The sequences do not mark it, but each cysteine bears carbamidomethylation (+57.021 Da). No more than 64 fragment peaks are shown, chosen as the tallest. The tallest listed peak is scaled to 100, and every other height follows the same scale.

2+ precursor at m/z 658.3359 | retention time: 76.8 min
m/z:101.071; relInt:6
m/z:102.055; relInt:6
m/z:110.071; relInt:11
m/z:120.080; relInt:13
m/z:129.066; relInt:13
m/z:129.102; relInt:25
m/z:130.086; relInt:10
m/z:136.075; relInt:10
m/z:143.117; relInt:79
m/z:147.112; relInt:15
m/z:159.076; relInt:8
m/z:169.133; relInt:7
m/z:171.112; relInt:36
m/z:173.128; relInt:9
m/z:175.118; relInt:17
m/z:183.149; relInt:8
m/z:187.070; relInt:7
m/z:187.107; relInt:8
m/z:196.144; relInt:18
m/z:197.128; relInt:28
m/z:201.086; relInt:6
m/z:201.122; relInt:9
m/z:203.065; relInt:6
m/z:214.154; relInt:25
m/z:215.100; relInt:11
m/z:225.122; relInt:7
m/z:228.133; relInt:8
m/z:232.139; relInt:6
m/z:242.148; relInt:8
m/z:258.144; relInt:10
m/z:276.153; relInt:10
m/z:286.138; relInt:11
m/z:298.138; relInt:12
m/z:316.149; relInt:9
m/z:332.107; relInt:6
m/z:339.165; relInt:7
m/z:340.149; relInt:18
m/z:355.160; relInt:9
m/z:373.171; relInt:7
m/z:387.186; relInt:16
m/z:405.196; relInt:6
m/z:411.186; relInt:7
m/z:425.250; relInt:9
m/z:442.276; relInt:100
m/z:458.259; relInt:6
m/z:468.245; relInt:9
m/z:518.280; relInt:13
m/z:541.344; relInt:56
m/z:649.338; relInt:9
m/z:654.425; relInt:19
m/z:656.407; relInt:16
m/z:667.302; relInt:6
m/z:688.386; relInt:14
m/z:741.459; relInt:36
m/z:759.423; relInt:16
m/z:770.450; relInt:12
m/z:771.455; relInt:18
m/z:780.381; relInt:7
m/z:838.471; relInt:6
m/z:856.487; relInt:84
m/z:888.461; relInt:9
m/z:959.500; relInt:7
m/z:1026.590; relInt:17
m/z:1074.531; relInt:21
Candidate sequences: {"QIDAEAGLLEEK": 0.90}
PTMs: none | Bond coverage: 9 of 11 | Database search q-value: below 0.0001 | Organism: Mytilus edulis | Residues the ladder does not order: Q1-I2, G7-L8
Annotation:
- 147.112: y(1)
- 276.153: y(2)
- 405.196: y(3)
- 518.280: y(4)
- 688.386: y(6)
- 759.423: y(7)
- 888.461: y(8)
- 959.500: y(9)
- 1074.531: y(10)
- 242.148: b(2)
- 129.102: y(1)-18
- 130.086: y(1)-17
- 258.144: y(2)-18
- 387.186: y(3)-18
- 225.122: b(2)-17
- 339.165: b(3)-18
- 340.149: b(3)-17
- 411.186: b(4)-17
- 667.302: b(7)-18
- 780.381: b(8)-18
- 101.071: a(1)
- 214.154: a(2)
- 649.338: p-18^2
- 102.055: imm(E)

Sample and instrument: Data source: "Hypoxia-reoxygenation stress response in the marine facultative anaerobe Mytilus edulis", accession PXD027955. This sample is of Mytilus edulis origin. Experimental condition: material: digestive gland mitochondria; extract: phosphoprotein enrichment; treatment: normoxic control. The proteins underwent trypsin digestion. Data acquired on Q Exactive.